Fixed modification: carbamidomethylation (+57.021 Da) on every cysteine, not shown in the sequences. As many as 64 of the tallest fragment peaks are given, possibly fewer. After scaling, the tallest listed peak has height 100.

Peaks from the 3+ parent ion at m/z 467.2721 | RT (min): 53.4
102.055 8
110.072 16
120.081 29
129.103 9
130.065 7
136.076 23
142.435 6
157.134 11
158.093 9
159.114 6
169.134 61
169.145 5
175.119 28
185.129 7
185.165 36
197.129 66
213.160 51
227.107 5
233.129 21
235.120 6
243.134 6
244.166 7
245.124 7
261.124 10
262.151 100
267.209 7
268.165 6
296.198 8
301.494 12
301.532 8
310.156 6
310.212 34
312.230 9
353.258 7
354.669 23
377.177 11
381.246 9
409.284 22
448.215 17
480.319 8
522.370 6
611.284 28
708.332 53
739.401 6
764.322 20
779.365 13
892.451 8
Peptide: VLVPVIAPYADSR
Conf.: near certain
Close rivals: n/a
Monoisotopic mass: 1398.7871 Da
Precursor error: +5.3 ppm
Explained intensity: 76%
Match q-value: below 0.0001
Source protein: Adenylyl-sulfate kinase (cysC, A0ABY6IDW8)
Location: 89-101
Species: Streptomyces peucetius
Neutral mass: 1398.794 Da
Residues the ladder does not order: V1-L2
Peak labels: 136.076 = imm Y, 157.134 = int IA-CO, 158.093 = y1-NH3+, 169.134 = int VP-CO, 175.119 = y1+, 185.129 = int IA, 185.165 = a2+, 197.129 = int VP, 213.160 = b2+, 233.129 = int PY-CO, 245.124 = y2-NH3+, 261.124 = int PY, 262.151 = y2+, 296.198 = int VPV, 310.212 = int LVP, 312.230 = b3+, 354.669 = y6++, 377.177 = y3+, 409.284 = b4+, 448.215 = y4+, 611.284 = y5+, 708.332 = y6+, 779.365 = y7+, 892.451 = y8+

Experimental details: The sample is from Streptomyces peucetius subsp. caesius. The digest was prepared with trypsin. Fragmentation by HCD; spectra measured on Q Exactive HF.